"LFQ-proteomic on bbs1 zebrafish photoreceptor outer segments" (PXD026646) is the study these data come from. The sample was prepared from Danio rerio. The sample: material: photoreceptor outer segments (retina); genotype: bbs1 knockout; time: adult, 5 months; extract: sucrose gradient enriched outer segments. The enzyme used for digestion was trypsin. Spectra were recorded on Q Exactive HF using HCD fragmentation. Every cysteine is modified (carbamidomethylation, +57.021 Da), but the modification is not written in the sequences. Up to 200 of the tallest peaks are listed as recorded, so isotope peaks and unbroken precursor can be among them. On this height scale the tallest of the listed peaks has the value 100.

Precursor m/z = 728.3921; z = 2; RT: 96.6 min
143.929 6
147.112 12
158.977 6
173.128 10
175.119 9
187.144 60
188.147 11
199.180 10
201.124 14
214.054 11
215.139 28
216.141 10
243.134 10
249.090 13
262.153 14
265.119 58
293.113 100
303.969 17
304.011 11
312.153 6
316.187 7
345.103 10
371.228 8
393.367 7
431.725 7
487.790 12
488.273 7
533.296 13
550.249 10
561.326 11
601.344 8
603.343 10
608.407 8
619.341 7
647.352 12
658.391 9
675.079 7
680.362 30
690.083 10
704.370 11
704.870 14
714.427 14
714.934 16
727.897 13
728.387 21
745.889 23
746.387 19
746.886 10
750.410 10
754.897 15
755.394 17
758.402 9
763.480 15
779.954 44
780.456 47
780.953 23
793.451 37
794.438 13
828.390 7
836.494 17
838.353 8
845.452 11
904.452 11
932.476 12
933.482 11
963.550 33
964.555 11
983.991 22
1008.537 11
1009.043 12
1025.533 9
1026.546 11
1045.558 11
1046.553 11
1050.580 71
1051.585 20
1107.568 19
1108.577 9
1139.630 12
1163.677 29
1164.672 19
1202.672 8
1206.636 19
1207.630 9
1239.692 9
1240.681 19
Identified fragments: 147.11 is y1 +K, 533.30 is y5, 680.36 is y6 +F, 793.45 is y7 +L, 963.55 is y9 +GI, 1050.58 is y10 +S, 1163.68 is y11 +I, 293.11 is b2 +YE, 550.25 is b5 +ISG, 758.40 is b7-H2O, 265.12 is a2, 728.39 is parent^2, 371.23 is int. ISGI, 964.56 is y9 isotope, 1051.59 is y10 isotope, 1164.67 is y11 isotope
Best hit: YEISGILFGDTIK (0.95)
Modifications: none
Calculated monoisotopic mass: 1454.7657 Da
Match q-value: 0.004
Source protein: Regulator of complement activation group 2 gene 1 isoform X1 (rca2.1, A0A8M2B906)
Protein positions: 103-115
Organism: Danio rerio
Precursor neutral mass: 1454.770 Da